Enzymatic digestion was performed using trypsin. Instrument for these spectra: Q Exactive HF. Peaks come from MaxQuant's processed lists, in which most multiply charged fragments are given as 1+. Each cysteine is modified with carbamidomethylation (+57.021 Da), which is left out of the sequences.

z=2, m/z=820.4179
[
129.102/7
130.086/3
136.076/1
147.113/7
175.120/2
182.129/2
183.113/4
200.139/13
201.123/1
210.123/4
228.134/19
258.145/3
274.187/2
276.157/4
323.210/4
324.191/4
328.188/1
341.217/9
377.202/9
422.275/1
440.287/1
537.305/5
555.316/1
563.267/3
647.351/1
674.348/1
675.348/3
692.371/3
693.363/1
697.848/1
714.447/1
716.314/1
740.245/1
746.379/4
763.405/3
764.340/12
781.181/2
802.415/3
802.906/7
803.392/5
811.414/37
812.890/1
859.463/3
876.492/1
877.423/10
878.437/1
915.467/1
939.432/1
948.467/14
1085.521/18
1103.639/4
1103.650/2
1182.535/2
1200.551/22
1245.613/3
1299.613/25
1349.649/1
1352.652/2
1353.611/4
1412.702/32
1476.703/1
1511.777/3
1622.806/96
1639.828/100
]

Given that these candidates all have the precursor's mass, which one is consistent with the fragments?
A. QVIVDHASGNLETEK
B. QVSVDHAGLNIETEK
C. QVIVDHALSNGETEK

Answer C: QVIVDHALSNGETEK.

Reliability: near certain, 99%
Assignments:
m/z 147.11: y1
m/z 276.16: y2
m/z 377.20: y3
m/z 563.27: y5
m/z 764.34: y7
m/z 877.42: y8
m/z 948.47: y9
m/z 1085.52: y10
m/z 1200.55: y11
m/z 1299.61: y12
m/z 1412.70: y13
m/z 1511.78: y14
m/z 228.13: b2
m/z 341.22: b3
m/z 440.29: b4
m/z 555.32: b5
m/z 692.37: b6
m/z 763.41: b7
m/z 876.49: b8
m/z 129.10: y1-H2O
m/z 130.09: y1-NH3
m/z 258.15: y2-H2O
m/z 1182.54: y11-H2O
m/z 697.85: y13-H2O++
m/z 210.12: b2-H2O
m/z 323.21: b3-H2O
m/z 324.19: b3-NH3
m/z 422.28: b4-H2O
m/z 537.31: b5-H2O
m/z 675.35: b6-NH3
m/z 746.38: b7-NH3
m/z 859.46: b8-NH3
m/z 1245.61: b12-H2O
m/z 1476.70: b14-NH3
m/z 200.14: a2
m/z 811.41: prec-H2O++
m/z 1639.83: prec
m/z 183.11: int LS-H2O
m/z 201.12: int LS
m/z 328.19: int IVD